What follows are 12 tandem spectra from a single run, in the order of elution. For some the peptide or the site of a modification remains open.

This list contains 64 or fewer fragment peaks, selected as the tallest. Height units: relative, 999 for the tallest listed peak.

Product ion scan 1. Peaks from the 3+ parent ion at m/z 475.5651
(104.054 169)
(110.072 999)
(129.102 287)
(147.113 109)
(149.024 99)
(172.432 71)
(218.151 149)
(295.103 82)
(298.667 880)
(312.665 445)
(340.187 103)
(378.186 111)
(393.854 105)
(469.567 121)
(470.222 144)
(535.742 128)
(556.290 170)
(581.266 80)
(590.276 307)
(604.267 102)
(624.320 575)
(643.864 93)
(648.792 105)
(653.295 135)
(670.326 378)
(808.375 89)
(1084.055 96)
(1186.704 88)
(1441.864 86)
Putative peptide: STR[Dimethyl]GGHMNSGGHAK
Match probability: 0.35
Other possibilities: something else (prob. 0.65)
Observed mass: 1423.673 Da
Fragment assignments:
104.054  M immonium
110.072  H immonium
129.102  y1-H2O
147.113  y1
218.151  y2
312.665  b6(2+)
378.186  b7(2+)
469.567  precursor-H2O(3+)
535.742  b11(2+)
556.290  y6
604.267  b12(2+)
624.320  b6
653.295  y7-NH3
670.326  y7

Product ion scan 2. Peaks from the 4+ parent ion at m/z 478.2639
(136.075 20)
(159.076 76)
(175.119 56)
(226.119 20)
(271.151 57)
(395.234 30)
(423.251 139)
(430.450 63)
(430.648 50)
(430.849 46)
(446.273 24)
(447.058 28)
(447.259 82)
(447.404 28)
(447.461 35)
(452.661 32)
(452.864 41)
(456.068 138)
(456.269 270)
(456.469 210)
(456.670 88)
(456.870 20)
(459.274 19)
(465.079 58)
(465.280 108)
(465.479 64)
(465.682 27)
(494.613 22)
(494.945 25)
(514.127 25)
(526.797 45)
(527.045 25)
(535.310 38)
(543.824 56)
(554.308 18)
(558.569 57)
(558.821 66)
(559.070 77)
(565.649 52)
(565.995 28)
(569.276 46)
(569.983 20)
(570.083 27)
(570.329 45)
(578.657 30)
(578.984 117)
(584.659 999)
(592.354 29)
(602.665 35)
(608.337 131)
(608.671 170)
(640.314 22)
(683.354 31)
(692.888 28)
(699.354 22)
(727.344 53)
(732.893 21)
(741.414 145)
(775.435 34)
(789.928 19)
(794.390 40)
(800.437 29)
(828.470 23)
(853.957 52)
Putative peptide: SAGGRPGSGPQLGTGR[Dimethyl]GTLR
Match probability: 0.85
Other possibilities: something else (prob. 0.15)
Molecular formula: C78H136N30O26 | Precursor error: +1.2 ppm | Observed mass: 1909.026 Da
Fragment assignments:
159.076  b2
175.119  y1
226.119  PQ internal
271.151  GGR internal
395.234  y11(3+)
423.251  y8(2+)
446.273  y4
494.613  y15(3+)
494.945  y15(3+) iso1
535.310  y10-NH3(2+)
543.824  y10(2+)
565.649  y17(3+)
584.659  y18(3+)
592.354  y11(2+)
608.337  y19(3+)
608.671  y19(3+) iso1
692.888  y14(2+)
699.354  a9
727.344  b9
732.893  b16(2+)
741.414  y15(2+)
828.470  y8-NH3

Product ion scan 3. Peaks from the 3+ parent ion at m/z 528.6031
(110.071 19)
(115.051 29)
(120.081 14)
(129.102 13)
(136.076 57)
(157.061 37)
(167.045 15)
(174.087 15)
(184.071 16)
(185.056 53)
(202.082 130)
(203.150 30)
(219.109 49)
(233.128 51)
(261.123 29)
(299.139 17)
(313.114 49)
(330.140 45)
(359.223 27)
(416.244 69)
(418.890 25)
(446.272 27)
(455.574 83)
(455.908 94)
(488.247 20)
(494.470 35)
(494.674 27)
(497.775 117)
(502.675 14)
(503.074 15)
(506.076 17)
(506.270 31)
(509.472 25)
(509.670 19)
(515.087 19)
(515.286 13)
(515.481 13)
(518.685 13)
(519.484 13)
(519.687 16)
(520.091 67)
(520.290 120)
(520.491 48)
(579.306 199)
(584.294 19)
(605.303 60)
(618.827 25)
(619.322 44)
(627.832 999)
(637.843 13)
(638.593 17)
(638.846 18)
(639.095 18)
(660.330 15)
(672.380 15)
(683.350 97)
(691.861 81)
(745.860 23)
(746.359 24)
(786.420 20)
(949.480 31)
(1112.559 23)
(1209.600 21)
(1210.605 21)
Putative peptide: SNQPYYNSR[Dimethyl]GVSR[Dimethyl]
Match probability: 0.85
Other possibilities: something else (prob. 0.15)
Molecular formula: C68H106N22O22 | Precursor error: +1.4 ppm | Observed mass: 1582.787 Da
Fragment assignments:
136.076  Y immonium
174.087  a2
184.071  b2-H2O
185.056  b2-NH3
202.082  b2
203.150  y1
233.128  PY-CO internal
261.123  PY internal
313.114  b3-NH3
330.140  b3
359.223  y6(2+)
416.244  y7(2+)
418.890  y10(3+)
446.272  y4
497.775  y8(2+)
579.306  y9(2+)
618.827  y10-H2O(2+)
619.322  y10-NH3(2+)
627.832  y10(2+)
683.350  y11-NH3(2+)
691.861  y11(2+)

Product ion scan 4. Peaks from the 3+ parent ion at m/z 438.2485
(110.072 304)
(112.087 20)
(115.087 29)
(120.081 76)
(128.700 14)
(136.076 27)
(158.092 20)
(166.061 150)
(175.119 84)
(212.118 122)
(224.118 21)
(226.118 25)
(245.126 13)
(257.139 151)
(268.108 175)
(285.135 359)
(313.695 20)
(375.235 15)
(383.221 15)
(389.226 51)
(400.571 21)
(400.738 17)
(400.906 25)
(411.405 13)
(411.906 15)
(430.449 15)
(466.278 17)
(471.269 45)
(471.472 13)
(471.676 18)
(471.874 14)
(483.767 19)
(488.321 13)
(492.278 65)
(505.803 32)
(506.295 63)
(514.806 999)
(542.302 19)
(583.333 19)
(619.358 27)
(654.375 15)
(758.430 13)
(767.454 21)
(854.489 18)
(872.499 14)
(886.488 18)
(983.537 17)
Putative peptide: FHPQR[Dimethyl]MIISR
Match probability: 0.85
Other possibilities: something else (prob. 0.15)
Molecular formula: C59H97N19O13S | Precursor error: +0.2 ppm | Observed mass: 1311.724 Da
Fragment assignments:
110.072  H immonium
112.087  R-NH3 immonium
120.081  F immonium
158.092  y1-NH3
175.119  y1
226.118  PQ internal
245.126  y2-NH3
257.139  a2
285.135  b2
375.235  y3
389.226  y9(3+)
466.278  y7(2+)
488.321  y4
505.803  y8-H2O(2+)
506.295  y8-NH3(2+)
514.806  y8(2+)
583.333  y9(2+)
619.358  y5
654.375  PQR[Dimethyl]MI internal
767.454  PQR[Dimethyl]MII internal

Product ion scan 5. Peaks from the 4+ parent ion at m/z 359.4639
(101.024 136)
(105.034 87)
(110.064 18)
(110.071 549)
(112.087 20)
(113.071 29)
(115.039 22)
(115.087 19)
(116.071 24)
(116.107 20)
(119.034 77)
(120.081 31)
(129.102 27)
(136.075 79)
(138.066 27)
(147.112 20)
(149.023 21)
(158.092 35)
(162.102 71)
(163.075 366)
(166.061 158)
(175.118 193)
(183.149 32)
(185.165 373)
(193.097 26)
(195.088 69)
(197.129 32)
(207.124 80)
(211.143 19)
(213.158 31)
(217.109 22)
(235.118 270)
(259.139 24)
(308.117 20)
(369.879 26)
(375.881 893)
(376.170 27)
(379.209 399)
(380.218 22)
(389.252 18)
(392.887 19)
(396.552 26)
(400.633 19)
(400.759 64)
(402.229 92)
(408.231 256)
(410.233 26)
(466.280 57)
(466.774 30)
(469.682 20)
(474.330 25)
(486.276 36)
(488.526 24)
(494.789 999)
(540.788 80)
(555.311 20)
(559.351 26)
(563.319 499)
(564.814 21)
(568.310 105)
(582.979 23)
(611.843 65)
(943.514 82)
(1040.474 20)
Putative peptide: VLPHGMGR[Dimethyl]GLLTR
Match probability: 0.85
Other possibilities: something else (prob. 0.15)
Molecular formula: C63H111N21O15S | Precursor error: -1.7 ppm | Observed mass: 1433.826 Da
Fragment assignments:
110.071  H immonium
112.087  R-NH3 immonium
158.092  y1-NH3
175.118  y1
183.149  LP-CO internal
185.165  a2
195.088  HG internal
207.124  PH-CO internal
211.143  LP internal
213.158  b2
235.118  PH internal
259.139  y2-NH3
375.881  y10(3+)
389.252  y3
400.759  y7(2+)
408.231  y11(3+)
466.280  y8(2+)
486.276  b5-H2O
494.789  y9(2+)
559.351  y5
563.319  y10(2+)
611.843  y11(2+)

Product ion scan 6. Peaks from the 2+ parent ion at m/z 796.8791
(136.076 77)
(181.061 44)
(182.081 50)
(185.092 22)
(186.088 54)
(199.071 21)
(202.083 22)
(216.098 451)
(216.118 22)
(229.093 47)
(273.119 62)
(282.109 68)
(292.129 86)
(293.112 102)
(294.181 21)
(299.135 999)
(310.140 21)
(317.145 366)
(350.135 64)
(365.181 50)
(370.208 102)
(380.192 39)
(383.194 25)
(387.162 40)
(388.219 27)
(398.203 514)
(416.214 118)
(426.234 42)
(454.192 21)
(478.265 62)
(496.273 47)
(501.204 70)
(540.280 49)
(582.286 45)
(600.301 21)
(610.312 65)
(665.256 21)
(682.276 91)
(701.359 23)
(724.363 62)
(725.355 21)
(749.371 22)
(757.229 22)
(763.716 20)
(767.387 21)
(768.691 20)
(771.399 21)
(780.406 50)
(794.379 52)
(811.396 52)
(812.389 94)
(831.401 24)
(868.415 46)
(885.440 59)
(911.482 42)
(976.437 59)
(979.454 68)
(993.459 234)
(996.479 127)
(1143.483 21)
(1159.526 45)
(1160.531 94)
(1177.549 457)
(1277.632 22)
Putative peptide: SQTVPSPTINNSGQY
Match probability: 0.99
Molecular formula: C67H105N19O26 | Precursor error: -2.6 ppm | Observed mass: 1591.744 Da
Fragment assignments:
136.076  Y immonium
182.081  y1
185.092  PS internal
186.088  GQ internal
199.071  b2-NH3
202.083  NS internal
216.098  b2
229.093  NN internal
273.119  SGQ internal
292.129  y2-H2O
293.112  y2-NH3
299.135  b3-H2O
310.140  y2
317.145  b3
350.135  y3-NH3
383.194  PSPT internal
387.162  NSGQ internal
388.219  a4
398.203  b4-H2O
416.214  b4
426.234  QTVP internal
454.192  y4
496.273  PSPTI internal
540.280  PTINN internal
582.286  b6-H2O
600.301  b6
665.256  y6-NH3
682.276  y6
911.482  b9
976.437  y9-NH3
993.459  y9
1160.531  y11-NH3
1177.549  y11

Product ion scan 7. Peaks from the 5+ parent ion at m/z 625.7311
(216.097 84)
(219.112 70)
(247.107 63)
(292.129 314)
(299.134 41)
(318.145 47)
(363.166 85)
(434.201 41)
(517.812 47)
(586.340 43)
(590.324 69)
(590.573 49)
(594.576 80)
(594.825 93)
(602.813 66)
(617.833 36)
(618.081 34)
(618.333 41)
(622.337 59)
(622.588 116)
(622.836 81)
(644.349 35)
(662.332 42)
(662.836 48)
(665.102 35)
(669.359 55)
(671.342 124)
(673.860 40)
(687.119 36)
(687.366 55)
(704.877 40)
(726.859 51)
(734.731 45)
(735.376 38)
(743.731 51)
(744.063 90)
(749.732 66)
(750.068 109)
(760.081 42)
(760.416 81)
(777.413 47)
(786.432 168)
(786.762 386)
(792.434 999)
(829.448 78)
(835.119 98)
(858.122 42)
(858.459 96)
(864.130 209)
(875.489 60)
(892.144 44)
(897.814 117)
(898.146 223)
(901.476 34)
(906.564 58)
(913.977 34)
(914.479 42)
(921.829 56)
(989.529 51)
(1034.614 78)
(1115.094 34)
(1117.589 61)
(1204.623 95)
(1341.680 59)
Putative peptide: SGFAATSQPGPR[Dimethyl]LPFIQHSQNPR[Dimethyl]FYHK
Match probability: 0.70
Other possibilities: SGFAATSQPGPR[Dimethyl]LPFIQHSQNPRFYHK[Dimethyl] (prob. 0.05); something else (prob. 0.25)
Positional isomers that this scan does not fully resolve.
Observed mass: 3123.619 Da
Fragment assignments (first sequence):
216.097  SQ internal
219.112  FA internal
292.129  b3
363.166  b4
434.201  b5
602.813  y9(2+)
662.332  y10-H2O(2+)
662.836  y10-NH3(2+)
671.342  y10(2+)
726.859  y11-NH3(2+)
735.376  y11(2+)
760.081  y18(3+)
760.416  y18(3+) iso1
792.434  y19(3+)
835.119  y20(3+)
858.459  y6-NH3
864.130  y21(3+)
875.489  y6
897.814  y22(3+)
898.146  y22(3+) iso1
913.977  y14(2+)
914.479  y14(2+) iso1
989.529  y7
1117.589  y8
1204.623  y9
1341.680  y10

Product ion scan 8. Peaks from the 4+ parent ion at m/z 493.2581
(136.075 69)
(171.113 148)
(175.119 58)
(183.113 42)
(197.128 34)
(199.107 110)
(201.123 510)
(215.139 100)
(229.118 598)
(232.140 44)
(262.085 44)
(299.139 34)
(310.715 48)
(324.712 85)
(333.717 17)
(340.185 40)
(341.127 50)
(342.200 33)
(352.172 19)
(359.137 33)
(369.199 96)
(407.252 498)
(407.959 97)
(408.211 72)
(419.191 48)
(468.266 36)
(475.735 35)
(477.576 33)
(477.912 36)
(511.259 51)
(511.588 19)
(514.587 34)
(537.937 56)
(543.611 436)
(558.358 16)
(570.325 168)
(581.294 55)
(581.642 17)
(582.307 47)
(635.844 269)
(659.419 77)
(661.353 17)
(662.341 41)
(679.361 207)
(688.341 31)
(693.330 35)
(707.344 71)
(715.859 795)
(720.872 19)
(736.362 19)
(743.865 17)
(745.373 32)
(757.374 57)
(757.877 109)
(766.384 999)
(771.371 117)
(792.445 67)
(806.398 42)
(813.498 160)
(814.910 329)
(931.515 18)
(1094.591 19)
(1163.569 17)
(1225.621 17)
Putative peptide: VELPTC[Carbamidomethyl]MYR[Dimethyl]LPNVHGR
Match probability: 0.85
Other possibilities: something else (prob. 0.15)
Molecular formula: C86H140N26O23S2 | Precursor error: +0.3 ppm | Observed mass: 1969.003 Da
Fragment assignments:
136.075  Y immonium
171.113  PT-CO internal
175.119  y1
199.107  PT internal
201.123  a2
229.118  b2
232.140  y2
262.085  TC[Carbamidomethyl] internal
340.185  y6(2+)
341.127  PTC[Carbamidomethyl]-H2O internal
342.200  b3
352.172  y3-NH3
359.137  PTC[Carbamidomethyl] internal
369.199  y3
407.959  y13(4+)
408.211  y13(4+) iso1
468.266  y4
477.576  y11(3+)
477.912  y11(3+) iso1
511.259  y12(3+)
543.611  y13(3+)
570.325  y9(2+)
582.307  y5
635.844  y10(2+)
662.341  y6-NH3
679.361  y6
707.344  y11-NH3(2+)
715.859  y11(2+)
757.374  y12-H2O(2+)
757.877  y12-NH3(2+)
766.384  y12(2+)
792.445  y7
806.398  y13-NH3(2+)
814.910  y13(2+)

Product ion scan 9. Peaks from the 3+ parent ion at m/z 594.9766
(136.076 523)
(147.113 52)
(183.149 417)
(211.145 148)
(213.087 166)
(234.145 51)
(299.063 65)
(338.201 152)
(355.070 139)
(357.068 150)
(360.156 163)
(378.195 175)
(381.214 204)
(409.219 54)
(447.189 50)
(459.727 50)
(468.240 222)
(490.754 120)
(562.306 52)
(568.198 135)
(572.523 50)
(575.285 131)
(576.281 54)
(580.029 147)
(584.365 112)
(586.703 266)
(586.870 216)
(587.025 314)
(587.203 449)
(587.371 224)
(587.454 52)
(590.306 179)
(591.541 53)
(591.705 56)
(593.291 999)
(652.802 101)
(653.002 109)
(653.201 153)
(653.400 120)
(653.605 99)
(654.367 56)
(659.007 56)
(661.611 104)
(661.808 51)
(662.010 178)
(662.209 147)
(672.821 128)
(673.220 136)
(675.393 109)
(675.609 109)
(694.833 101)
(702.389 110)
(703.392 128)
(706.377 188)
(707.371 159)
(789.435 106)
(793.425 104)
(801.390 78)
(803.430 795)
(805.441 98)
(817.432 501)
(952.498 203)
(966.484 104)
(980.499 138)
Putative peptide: YGR[Dimethyl]GQLNYPLPDFSK
Match probability: 0.85
Other possibilities: something else (prob. 0.15)
Molecular formula: C83H123N21O23 | Precursor error: -1.2 ppm | Observed mass: 1781.908 Da
Fragment assignments:
136.076  Y immonium
147.113  y1
234.145  y2
360.156  PDF internal
381.214  y3
409.219  b7(2+)
447.189  PDFS internal
490.754  b8(2+)
562.306  a5
575.285  y5-H2O
590.306  b5
593.291  y5
675.393  a6
703.392  b6
706.377  y6
789.435  a7
803.430  y7
817.432  b7
952.498  a8
980.499  b8

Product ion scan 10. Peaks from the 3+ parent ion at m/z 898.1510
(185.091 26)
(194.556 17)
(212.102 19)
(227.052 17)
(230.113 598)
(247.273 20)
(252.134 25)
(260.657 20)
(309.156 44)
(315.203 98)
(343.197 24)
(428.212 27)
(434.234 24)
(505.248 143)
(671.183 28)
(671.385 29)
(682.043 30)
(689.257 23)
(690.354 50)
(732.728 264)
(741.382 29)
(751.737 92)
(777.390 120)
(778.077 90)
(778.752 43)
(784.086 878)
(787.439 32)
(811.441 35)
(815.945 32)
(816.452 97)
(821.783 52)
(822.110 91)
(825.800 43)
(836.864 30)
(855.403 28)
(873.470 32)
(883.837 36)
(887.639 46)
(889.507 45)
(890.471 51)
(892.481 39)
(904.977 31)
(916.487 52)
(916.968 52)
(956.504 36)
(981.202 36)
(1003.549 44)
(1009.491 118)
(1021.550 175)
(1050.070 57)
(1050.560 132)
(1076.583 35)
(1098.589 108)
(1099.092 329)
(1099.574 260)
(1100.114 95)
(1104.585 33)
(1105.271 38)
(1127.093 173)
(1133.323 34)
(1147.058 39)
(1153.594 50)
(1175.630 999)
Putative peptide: TGALPGPGPLSNPR[Dimethyl]LGGLPGPGPMSNPR
Match probability: 0.35
Other possibilities: something else (prob. 0.65)
Observed mass: 2691.431 Da
Fragment assignments:
212.102  b3-H2O
230.113  b3
252.134  PGP internal
309.156  PGPG internal
315.203  a4
343.197  b4
428.212  y8(2+)
505.248  y10(2+)
815.945  y16(2+)
821.783  y25(3+)
855.403  y8
892.481  precursor-NH3(3+)
916.487  y18(2+)
1009.491  y10
1021.550  y20(2+)
1050.070  y21(2+)
1098.589  y22(2+)
1127.093  y23(2+)
1175.630  y24(2+)

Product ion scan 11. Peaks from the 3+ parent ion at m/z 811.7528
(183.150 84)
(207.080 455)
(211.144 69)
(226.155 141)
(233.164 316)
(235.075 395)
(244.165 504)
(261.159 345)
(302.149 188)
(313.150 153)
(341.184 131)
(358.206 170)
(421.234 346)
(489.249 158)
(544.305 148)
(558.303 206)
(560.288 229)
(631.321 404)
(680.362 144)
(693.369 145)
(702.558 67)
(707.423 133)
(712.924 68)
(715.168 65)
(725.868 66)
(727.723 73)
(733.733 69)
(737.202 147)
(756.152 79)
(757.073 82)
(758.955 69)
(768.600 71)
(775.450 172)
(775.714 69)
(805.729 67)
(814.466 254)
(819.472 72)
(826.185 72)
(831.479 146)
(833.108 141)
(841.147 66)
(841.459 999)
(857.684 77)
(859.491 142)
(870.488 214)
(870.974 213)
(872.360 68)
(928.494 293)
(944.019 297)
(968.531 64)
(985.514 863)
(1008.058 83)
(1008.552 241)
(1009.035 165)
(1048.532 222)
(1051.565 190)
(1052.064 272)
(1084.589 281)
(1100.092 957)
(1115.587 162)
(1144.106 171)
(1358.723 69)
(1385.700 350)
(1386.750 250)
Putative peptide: M[Oxidation]SPSQFAR[Dimethyl]VPGFVGSPLAAMNPK
Match probability: 0.85
Other possibilities: something else (prob. 0.15)
Molecular formula: C109H173N29O30S2 | Precursor error: +0.9 ppm | Observed mass: 2432.237 Da
Fragment assignments:
183.150  PL-CO internal
207.080  a2
211.144  PL internal
226.155  y2-H2O
235.075  b2
244.165  y2
302.149  PGF internal
313.150  PSQ internal
341.184  y3-NH3
358.206  y3
421.234  y8(2+)
489.249  y4
560.288  y5
631.321  y6
693.369  y14(2+)
733.733  y21(3+)
841.459  y8
870.488  y17(2+)
928.494  y9
944.019  y18(2+)
985.514  y10
1008.058  y19(2+)
1048.532  b9
1051.565  y20(2+)
1052.064  y20(2+) iso1
1084.589  y11
1100.092  y21(2+)

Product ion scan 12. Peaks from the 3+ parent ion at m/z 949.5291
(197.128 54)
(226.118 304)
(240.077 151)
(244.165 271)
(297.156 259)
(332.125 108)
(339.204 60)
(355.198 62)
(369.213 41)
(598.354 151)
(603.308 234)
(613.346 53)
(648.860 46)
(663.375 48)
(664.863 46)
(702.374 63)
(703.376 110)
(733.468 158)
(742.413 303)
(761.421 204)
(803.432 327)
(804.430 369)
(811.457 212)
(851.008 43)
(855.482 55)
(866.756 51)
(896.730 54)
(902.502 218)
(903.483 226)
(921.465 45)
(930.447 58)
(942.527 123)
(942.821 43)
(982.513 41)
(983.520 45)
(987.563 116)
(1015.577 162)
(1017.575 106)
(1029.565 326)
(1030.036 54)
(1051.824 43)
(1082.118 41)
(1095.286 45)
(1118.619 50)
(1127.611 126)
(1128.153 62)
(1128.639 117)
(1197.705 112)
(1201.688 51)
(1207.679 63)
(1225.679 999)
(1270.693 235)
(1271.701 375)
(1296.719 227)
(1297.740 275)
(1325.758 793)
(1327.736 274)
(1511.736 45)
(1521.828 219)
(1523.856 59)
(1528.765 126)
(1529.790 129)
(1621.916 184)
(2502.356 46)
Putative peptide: TSSGLFPR[Dimethyl]IPLQPQAPVSSIGSPVGTPK
Match probability: 0.30
Other possibilities: something else (prob. 0.70)
Observed mass: 2845.565 Da
Fragment assignments:
197.128  PV internal
226.118  QP internal
244.165  y2
297.156  PQA internal
339.204  PLQ internal
355.198  APVS internal
598.354  y6
613.346  y13(2+)
648.860  y14(2+)
663.375  b12(2+)
733.468  PR[Dimethyl]IPLQ internal
742.413  y8
761.421  y16(2+)
811.457  b15(2+)
855.482  y9
942.527  y10
987.563  b9
1029.565  y11
1128.639  y12
1197.705  b11
1207.679  y13-H2O
1225.679  y13
1296.719  y14
1325.758  b12
1521.828  y16
1621.916  b15
2502.356  b25

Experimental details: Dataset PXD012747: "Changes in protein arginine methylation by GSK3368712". Taxonomy: Homo sapiens. The proteins underwent trypsin digestion. The fragments were produced by HCD.